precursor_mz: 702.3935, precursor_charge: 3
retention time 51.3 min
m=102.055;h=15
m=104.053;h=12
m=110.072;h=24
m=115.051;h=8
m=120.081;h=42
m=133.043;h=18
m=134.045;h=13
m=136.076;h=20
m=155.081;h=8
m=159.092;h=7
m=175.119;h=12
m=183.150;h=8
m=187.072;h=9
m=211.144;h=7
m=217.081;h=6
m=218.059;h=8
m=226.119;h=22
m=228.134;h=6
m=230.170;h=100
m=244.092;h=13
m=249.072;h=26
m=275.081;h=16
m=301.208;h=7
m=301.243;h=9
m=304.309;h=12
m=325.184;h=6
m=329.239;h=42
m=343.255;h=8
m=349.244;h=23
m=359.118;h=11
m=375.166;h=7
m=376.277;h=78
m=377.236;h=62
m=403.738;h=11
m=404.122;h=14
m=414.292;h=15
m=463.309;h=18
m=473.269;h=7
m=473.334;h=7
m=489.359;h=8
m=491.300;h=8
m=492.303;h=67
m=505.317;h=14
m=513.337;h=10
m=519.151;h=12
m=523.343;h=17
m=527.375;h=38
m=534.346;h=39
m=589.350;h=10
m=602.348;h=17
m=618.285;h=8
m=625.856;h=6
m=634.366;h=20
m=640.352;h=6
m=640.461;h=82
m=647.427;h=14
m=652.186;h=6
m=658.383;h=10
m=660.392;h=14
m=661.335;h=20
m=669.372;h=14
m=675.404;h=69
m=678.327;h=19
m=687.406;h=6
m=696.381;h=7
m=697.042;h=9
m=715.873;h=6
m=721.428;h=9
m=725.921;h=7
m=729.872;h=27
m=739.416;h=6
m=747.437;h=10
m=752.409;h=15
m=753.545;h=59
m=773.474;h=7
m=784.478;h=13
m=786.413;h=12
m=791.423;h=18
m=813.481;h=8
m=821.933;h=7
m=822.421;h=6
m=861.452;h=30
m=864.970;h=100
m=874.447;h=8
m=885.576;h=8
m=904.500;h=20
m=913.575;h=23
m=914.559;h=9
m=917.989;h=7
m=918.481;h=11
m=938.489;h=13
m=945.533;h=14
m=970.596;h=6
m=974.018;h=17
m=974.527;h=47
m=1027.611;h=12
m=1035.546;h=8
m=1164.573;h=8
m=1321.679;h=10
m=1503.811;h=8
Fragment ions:
376.28	y1
463.31	y2
534.35	y3
647.43	y4
784.48	y5
1503.81	y11
752.41	y11++
864.97	y13++
377.24	b1
602.35	b3
1321.68	b9
729.87	b10++
786.41	b11++
821.93	b12++
918.48	y6-NH3
349.24	a1
696.38	precursor-H2O+++
325.18	int(PLN)
104.05	M immonium
110.07	H immonium
120.08	F immonium
230.17	tag ion
Hits:
1) [+229.1629]-FPQPLNMLEHLASK[+229.1629] and a sodium ion in place of a proton (+21.982 Da), position not fixed by the fragments (confidence 90%)
Measured neutral mass: 2104.159 Da

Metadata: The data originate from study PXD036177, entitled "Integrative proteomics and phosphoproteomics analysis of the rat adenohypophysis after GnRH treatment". Sample species: Rattus norvegicus. Experimental condition: material: adenohypophysis; multiplexed conditions: negative control and GnRH (gonadorelin) treated. Proteins were digested with trypsin. How were the spectra acquired? On Q Exactive HF, using HCD.